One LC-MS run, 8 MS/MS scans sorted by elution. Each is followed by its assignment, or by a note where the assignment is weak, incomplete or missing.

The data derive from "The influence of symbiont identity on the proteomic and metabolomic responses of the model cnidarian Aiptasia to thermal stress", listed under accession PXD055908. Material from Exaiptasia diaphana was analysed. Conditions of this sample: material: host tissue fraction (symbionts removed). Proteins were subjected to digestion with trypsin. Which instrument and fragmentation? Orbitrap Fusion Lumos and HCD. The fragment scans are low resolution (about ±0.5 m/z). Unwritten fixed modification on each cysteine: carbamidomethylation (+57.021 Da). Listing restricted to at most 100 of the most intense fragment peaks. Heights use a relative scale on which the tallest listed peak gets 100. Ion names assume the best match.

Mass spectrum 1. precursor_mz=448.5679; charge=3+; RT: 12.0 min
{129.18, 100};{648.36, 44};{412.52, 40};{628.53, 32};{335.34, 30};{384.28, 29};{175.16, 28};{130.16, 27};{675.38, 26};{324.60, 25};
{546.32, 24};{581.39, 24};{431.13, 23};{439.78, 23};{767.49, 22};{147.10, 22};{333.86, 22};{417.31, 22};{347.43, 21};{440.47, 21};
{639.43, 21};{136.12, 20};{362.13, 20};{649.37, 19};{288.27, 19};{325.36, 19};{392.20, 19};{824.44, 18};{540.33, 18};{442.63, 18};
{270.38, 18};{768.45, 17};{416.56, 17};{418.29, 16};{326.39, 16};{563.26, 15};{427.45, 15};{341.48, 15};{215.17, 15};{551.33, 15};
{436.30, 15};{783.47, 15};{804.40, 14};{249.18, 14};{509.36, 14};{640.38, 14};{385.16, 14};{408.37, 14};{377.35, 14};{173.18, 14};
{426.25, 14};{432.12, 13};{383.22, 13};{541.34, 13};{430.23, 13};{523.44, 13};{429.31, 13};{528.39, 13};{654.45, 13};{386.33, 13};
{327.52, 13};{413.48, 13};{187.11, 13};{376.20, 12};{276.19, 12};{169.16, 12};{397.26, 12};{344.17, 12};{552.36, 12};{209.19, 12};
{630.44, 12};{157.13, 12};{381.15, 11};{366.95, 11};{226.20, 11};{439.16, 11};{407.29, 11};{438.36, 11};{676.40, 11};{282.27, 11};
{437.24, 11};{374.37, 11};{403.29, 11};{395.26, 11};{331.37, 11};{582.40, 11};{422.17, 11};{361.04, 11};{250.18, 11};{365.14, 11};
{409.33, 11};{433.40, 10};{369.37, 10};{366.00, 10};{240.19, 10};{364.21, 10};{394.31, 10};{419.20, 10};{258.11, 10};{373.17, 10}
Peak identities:
175.16	y1 +R
288.27	y2 +L
417.31	y3 +E
546.32	y4 +E
675.38	y5 +E
804.40	y6 +E
540.33	b5
157.13	y1-H2O
395.26	b4-NH3
129.18	a1
226.20	a2
335.34	b6++ or y8+++
676.40	y5 isotope
Candidate sequences: {"RPSAKEEEELR": "fairly confident"}
Protein: Calponin-homology (CH) domain-containing protein (A0A913WYH0) | Order not fixed by the main ion series: R1-K5

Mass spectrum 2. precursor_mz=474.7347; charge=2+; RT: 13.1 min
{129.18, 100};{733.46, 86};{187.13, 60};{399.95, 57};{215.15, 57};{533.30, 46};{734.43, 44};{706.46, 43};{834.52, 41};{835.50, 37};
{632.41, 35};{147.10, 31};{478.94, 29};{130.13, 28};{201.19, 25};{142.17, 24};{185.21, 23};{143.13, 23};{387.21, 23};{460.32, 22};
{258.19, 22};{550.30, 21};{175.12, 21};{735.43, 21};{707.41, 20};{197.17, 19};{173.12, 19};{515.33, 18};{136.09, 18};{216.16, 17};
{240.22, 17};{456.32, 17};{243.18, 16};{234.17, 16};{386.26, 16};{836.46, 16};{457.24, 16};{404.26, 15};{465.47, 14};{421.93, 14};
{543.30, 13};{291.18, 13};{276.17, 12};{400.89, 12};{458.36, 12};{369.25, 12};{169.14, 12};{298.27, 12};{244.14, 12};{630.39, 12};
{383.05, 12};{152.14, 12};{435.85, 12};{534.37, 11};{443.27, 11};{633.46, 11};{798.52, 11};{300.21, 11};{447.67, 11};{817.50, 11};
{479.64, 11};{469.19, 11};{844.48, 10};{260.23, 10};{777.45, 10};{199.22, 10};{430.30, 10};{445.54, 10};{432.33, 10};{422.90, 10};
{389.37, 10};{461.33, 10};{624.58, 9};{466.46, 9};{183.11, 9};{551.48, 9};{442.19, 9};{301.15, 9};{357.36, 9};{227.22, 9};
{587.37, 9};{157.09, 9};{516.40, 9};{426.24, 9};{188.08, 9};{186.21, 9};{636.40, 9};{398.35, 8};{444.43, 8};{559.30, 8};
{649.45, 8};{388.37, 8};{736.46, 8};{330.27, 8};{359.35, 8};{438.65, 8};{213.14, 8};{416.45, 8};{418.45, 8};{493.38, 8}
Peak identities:
147.10	y1 +K
291.18	y3 +SG
493.38	y5 +SD
550.30	y6 +G
649.45	y7 +V
706.46	y8 +G
418.45	y9++ +E
243.18	b2 +IE
300.21	b3 +G
456.32	b5 +VG
543.30	b6 +S
129.18	y1-H2O
215.15	a2
551.48	y6 isotope
707.41	y8 isotope
Candidate sequences: {"IEGVGSDSGK": "fairly confident"}
Order not fixed by the main ion series: S8-G9

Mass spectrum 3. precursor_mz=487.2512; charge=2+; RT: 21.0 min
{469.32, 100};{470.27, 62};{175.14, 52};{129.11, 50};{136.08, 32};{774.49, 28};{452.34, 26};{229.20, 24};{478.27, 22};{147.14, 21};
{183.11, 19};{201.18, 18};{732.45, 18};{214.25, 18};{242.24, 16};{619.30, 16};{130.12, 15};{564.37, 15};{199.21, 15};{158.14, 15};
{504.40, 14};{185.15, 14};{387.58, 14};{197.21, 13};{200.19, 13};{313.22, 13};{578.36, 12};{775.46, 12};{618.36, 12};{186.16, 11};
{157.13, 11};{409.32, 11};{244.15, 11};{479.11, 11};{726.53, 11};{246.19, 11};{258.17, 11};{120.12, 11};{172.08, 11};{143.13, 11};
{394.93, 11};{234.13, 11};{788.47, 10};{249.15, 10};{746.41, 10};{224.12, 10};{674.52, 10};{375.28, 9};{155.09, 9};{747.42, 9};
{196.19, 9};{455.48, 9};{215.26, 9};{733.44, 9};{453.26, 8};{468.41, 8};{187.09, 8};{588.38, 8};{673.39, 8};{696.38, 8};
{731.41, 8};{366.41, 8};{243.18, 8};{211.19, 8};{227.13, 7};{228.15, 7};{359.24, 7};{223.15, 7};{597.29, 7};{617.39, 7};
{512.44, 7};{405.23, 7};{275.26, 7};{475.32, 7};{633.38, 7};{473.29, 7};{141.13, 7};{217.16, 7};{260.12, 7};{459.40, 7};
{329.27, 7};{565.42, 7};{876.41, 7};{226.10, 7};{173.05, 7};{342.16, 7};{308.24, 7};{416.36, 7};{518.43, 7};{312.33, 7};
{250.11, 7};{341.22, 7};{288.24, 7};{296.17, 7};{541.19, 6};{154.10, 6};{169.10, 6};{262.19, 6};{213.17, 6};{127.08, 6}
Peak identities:
175.14	y1 +R
375.28	y3 +AE
504.40	y4 +E
619.30	y5 +D
732.45	y6 +L
242.24	b2 +QI
157.13	y1-H2O
158.14	y1-NH3
224.12	b2-H2O
452.34	b4-H2O
214.25	a2
478.27	parent-H2O++
733.44	y6 isotope
Candidate sequences: {"QILDEAER": "leaning"}

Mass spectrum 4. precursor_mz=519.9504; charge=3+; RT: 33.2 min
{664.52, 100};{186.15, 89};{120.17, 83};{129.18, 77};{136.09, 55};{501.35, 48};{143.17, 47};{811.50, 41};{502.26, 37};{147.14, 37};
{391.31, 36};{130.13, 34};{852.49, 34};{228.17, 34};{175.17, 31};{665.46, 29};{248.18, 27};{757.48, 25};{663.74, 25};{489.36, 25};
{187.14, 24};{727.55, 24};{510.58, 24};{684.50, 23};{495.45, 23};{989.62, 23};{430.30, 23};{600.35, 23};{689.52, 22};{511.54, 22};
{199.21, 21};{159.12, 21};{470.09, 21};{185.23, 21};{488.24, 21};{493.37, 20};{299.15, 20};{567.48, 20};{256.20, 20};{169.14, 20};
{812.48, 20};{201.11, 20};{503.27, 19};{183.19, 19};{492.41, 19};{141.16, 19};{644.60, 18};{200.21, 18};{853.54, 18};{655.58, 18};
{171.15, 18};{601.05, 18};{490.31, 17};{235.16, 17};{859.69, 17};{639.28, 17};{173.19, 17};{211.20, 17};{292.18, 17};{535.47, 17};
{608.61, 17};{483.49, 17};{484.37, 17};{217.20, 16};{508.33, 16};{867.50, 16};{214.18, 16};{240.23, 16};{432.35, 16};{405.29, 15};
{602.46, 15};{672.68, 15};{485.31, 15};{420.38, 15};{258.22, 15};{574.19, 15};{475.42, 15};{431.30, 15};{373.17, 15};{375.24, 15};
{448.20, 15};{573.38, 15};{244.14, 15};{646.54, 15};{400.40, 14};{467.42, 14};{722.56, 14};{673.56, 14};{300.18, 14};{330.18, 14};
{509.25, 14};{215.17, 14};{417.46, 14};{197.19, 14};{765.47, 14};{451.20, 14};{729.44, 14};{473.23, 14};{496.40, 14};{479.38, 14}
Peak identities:
147.14	y1 +K
248.18	y2 +T
432.35	y4 +AL
489.36	y5 +G
602.46	y6 +I
689.52	y7 +S
852.49	y8 +Y
989.62	y9 +H
495.45	y9++
722.56	y13++
214.18	b2 +NV
535.47	b9++
129.18	y1-H2O
186.15	a2
136.09	Y immonium
853.54	y8 isotope
Candidate sequences: {"NVQQVHYSIGALTK": "confident"}
Order not fixed by the main ion series: Q3-V5, A11-L12

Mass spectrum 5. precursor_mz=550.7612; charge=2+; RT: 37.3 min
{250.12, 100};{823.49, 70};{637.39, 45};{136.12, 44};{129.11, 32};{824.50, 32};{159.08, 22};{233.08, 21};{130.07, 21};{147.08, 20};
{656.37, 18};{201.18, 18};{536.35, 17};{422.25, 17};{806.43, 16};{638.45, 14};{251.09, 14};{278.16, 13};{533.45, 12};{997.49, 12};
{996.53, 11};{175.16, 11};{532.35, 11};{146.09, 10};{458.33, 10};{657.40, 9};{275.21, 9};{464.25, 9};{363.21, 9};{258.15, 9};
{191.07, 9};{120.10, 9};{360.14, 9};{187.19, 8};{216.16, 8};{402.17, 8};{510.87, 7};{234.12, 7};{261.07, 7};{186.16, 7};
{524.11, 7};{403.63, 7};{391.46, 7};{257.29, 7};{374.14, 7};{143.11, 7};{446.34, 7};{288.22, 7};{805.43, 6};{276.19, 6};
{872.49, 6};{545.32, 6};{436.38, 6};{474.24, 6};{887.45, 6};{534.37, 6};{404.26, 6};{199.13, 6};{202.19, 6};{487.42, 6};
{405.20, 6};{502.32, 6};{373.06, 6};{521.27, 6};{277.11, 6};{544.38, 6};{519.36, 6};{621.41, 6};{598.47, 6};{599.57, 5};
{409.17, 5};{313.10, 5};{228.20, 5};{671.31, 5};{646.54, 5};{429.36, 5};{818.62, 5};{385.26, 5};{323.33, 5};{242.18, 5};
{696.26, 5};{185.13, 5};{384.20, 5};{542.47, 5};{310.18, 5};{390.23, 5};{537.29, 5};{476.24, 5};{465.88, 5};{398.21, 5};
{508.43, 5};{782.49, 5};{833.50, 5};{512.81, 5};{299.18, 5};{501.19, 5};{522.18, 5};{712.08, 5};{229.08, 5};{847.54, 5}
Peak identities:
147.08	y1 +K
275.21	y2 +Q
422.25	y3 +F
536.35	y4 +N
637.39	y5 +T
823.49	y6 +W
278.16	b2 +NY
464.25	b3 +W
129.11	y1-H2O
258.15	y2-NH3
404.26	y3-H2O
805.43	y6-H2O
806.43	y6-NH3
261.07	b2-NH3
250.12	a2
120.10	F immonium
136.12	Y immonium
159.08	W immonium
638.45	y5 isotope
824.50	y6 isotope
Candidate sequences: {"NYWTNFQK": "confident"}
Protein: Uncharacterized protein (A0A913YK56) | Order not fixed by the main ion series: N1-Y2

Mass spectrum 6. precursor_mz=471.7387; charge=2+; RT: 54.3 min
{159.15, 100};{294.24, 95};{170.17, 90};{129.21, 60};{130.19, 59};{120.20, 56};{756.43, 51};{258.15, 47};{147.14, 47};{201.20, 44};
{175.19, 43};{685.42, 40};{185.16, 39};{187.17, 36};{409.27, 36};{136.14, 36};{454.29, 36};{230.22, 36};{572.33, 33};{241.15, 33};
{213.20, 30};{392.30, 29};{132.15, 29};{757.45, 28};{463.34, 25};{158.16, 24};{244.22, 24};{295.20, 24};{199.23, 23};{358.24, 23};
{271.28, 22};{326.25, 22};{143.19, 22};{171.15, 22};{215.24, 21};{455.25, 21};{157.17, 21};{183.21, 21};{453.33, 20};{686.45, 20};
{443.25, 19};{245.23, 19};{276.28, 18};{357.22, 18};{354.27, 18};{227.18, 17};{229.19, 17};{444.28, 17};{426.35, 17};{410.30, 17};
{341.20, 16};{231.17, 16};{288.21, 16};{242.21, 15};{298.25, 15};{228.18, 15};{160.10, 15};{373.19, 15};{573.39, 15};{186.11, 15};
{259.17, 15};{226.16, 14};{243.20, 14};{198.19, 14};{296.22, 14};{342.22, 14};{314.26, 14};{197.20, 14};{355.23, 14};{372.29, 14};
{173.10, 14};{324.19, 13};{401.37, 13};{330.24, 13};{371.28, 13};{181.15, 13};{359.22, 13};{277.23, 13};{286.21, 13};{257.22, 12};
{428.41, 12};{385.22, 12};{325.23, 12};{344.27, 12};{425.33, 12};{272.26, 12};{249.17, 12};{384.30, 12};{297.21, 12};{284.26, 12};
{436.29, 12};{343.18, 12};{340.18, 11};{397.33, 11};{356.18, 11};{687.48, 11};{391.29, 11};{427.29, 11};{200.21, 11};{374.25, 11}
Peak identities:
147.14	y1 +K
294.24	y2 +F
409.27	y3 +D
572.33	y4 +Y
685.42	y5 +L
756.43	y6 +A
258.15	b2 +WA
371.28	b3 +L
129.21	y1-H2O
391.29	y3-H2O
230.22	a2
120.20	F immonium
136.14	Y immonium
573.39	y4 isotope
686.45	y5 isotope
757.45	y6 isotope
Candidate sequences: {"WALYDFK": "fairly confident"}
Protein: Neurexin-4 (A0A913WRN9) | Order not fixed by the main ion series: none

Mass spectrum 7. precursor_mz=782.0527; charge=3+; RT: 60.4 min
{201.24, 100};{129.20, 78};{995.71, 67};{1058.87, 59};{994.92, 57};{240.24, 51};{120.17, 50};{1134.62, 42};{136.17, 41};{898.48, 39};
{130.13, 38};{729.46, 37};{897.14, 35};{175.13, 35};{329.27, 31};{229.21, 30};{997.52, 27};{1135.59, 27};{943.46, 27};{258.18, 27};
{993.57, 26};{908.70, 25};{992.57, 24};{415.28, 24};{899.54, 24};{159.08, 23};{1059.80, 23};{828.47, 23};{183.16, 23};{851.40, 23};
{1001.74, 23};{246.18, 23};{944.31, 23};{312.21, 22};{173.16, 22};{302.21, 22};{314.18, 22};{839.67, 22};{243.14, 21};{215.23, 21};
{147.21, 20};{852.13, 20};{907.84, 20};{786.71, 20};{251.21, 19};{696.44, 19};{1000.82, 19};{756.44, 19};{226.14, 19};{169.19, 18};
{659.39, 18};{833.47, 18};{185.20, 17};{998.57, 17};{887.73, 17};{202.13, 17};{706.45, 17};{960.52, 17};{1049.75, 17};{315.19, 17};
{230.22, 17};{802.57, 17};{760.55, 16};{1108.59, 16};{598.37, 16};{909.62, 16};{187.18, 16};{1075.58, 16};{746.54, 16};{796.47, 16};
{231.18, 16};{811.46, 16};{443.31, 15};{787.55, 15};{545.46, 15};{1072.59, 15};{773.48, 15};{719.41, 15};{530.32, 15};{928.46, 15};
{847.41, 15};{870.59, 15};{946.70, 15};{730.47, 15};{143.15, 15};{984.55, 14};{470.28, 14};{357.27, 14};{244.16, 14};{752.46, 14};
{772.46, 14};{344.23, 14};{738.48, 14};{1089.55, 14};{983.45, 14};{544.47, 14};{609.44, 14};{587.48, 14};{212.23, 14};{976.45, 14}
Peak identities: none
Candidate sequences: unassigned

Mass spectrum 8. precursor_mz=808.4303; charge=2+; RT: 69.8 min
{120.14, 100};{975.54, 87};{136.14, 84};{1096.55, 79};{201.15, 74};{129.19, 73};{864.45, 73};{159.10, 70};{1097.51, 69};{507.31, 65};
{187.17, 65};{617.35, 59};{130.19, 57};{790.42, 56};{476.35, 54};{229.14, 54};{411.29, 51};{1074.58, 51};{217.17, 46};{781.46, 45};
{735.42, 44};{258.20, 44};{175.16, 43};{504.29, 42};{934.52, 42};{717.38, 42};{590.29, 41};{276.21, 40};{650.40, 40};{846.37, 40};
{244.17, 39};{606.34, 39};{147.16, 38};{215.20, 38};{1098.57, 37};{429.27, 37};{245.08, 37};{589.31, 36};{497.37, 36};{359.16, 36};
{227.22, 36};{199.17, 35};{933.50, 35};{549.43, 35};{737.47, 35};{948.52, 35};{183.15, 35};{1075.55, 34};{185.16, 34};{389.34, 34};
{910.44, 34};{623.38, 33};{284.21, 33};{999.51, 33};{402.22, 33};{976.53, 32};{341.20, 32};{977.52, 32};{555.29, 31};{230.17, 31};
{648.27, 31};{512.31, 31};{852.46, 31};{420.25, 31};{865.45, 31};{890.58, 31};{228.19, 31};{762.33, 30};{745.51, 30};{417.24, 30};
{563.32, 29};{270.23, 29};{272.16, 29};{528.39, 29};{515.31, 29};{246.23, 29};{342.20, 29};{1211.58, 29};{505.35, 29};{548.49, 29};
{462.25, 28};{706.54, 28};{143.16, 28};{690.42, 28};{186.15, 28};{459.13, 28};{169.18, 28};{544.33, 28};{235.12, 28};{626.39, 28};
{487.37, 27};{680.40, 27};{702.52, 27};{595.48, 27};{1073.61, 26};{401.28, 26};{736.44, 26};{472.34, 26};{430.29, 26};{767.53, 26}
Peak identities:
147.16	y1 +K
276.21	y2 +E
476.35	y4 +AE
589.31	y5 +I
702.52	y6 +L
1074.58	y9 +ERS
429.27	b4
1211.58	b11
459.13	y4-NH3
217.17	a2
401.28	a4
1075.55	y9 isotope
Candidate sequences: {"EDLAIERSLIAEEK": "fairly confident"}
Protein: Uncharacterized protein (A0A913XF72) | Order not fixed by the main ion series: E1-A4, E6-S8